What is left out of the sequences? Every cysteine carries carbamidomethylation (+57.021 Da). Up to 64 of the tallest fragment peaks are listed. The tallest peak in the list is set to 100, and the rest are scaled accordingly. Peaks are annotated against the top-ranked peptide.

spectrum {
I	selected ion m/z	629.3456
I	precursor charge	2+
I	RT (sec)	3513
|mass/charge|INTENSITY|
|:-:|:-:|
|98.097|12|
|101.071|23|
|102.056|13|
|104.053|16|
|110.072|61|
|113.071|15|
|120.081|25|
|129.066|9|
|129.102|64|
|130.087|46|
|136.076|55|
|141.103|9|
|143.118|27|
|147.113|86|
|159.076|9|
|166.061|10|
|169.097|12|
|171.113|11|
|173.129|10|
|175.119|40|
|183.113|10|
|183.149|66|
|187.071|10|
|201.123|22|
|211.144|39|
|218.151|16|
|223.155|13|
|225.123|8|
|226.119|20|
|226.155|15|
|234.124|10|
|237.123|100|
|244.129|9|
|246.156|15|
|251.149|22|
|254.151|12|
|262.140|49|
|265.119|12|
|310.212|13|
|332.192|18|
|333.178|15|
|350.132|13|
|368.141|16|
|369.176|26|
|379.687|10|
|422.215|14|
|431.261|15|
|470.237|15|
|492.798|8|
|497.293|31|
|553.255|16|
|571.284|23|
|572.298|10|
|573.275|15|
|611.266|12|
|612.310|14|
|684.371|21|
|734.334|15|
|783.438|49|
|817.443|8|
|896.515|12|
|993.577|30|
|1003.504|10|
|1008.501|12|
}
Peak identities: a2 at 237.12 | y1 at 147.11 | y1-18 at 129.10 | imm. H at 110.07 | imm. Y at 136.08 | y7 at 783.44 | y1-17 at 130.09 | y9^2 at 497.29 | y9 at 993.58 | y5 at 571.28 | y6 at 684.37 | y4 at 470.24 | y3 at 333.18 | internal-PIV at 310.21 | imm. E at 102.06 | y8 at 896.52 | b2 at 265.12
Shortlist:
#1 TYPIVITHGEK (prob. 0.99)
Share of listed intensity explained: 45% | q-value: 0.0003 | Protein: Inhibitor of nuclear factor kappa-B kinase epsilon subunit homolog 1 (ikke-1, P32742) | Location: 8-18 | Protein's organism: Caenorhabditis elegans | Measured neutral mass: 1256.677 Da | Order not shown by the fragments: T1-Y2, G9-E10

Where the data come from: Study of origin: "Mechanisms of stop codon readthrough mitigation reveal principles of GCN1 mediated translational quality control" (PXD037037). Organisms in this study: Caenorhabditis elegans and Homo sapiens. Cleaved with trypsin. Tandem mass spectra were obtained on Q Exactive HF by means of HCD fragmentation.